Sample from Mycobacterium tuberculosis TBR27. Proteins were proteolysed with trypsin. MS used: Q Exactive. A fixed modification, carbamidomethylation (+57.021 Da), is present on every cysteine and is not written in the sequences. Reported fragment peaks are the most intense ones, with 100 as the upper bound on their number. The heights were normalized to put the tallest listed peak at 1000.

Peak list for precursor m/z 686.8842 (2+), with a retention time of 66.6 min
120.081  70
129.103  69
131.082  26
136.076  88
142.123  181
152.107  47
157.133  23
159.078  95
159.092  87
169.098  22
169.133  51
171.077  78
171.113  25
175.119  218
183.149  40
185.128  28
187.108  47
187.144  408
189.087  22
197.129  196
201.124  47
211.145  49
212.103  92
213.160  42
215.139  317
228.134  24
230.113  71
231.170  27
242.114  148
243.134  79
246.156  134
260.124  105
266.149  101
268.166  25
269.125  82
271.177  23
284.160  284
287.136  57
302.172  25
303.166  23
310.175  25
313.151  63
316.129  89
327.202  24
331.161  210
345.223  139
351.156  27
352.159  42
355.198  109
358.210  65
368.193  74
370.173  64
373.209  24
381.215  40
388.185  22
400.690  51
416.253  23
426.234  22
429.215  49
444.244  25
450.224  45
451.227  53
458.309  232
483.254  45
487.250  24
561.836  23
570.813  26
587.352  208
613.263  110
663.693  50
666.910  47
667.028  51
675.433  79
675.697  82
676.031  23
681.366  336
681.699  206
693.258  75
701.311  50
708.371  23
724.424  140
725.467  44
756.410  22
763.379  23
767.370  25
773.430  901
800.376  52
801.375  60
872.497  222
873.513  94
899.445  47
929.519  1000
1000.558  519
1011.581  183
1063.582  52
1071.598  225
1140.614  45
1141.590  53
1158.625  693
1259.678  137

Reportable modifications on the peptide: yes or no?
Nope.

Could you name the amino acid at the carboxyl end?
It is arginine (R).

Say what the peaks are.
175.119 -> y1+, 246.156 -> y2+, 345.223 -> y3+, 458.309 -> y4+, 587.352 -> y5+, 773.430 -> y6+, 872.497 -> y7+, 929.519 -> y8+, 1000.558 -> y9+, 1071.598 -> y10+, 1158.625 -> y11+, 1259.678 -> y12+, 215.139 -> b2+, 302.172 -> b3+, 373.209 -> b4+, 444.244 -> b5+, 756.410 -> y6-NH3+, 1140.614 -> y11-H2O+, 1141.590 -> y11-NH3+, 570.813 -> y11-H2O++, 197.129 -> b2-H2O+, 284.160 -> b3-H2O+, 355.198 -> b4-H2O+, 426.234 -> b5-H2O+, 483.254 -> b6-H2O+, 187.144 -> a2+, 416.253 -> a5+, 131.082 -> internal SA-CO, 159.078 -> internal SA, 171.077 -> internal TS-H2O, 171.113 -> internal VA, 189.087 -> internal TS, 212.103 -> internal SAA-H2O, 213.160 -> internal IV, 228.134 -> internal AGV, 230.113 -> internal SAA, 242.114 -> internal TSA-H2O, 243.134 -> internal EI, 260.124 -> internal TSA, 287.136 -> internal SAAG, 316.129 -> internal WE, 331.161 -> internal TSAA, 429.215 -> internal WEI, 159.092 -> Imm-W, 873.513 -> y7+ iso1

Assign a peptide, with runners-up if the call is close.
ITSAAGVWEIVAR [99%]

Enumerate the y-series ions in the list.
y1, y2, y3, y4, y5, y6, y7, y8, y9, y10, y11 and y12.

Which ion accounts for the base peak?
m/z 929.519 is identified as y8+, representing the last 8 residues (GVWEIVAR), charge 1+.

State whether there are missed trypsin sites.
Missed sites: 0.

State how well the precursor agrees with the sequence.
The error is +2.0 ppm relative to the theoretical m/z of 686.8828.